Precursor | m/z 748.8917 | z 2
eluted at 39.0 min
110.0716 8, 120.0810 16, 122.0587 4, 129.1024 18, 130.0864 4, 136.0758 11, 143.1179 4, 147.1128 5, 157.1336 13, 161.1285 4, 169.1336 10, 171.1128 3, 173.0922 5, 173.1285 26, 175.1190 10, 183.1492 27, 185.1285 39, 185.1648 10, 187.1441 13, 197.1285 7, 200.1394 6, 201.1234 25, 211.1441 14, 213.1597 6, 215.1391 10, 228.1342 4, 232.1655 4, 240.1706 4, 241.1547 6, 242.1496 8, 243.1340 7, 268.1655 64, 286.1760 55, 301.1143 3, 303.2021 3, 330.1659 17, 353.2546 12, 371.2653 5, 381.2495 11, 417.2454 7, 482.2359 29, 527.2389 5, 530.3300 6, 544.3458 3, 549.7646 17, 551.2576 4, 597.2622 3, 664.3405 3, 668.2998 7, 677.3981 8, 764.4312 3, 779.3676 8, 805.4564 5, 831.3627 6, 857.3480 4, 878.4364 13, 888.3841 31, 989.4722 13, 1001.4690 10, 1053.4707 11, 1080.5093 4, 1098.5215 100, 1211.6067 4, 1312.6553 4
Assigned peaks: -
Call: not identified
Precursor neutral mass: 1495.769 Da

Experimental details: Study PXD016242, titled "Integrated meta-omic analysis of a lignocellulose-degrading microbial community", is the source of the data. Conditions of this sample: organism: SEM1b microbial consortium (Ruminiclostridium thermocellum, Coprothermobacter proteolyticus, Methanothermobacter thermautotrophicus and others); material: cells from culture; medium: spruce cellulose medium; time: 23 h. The proteins were cleaved with trypsin. Measured on Q Exactive (HCD).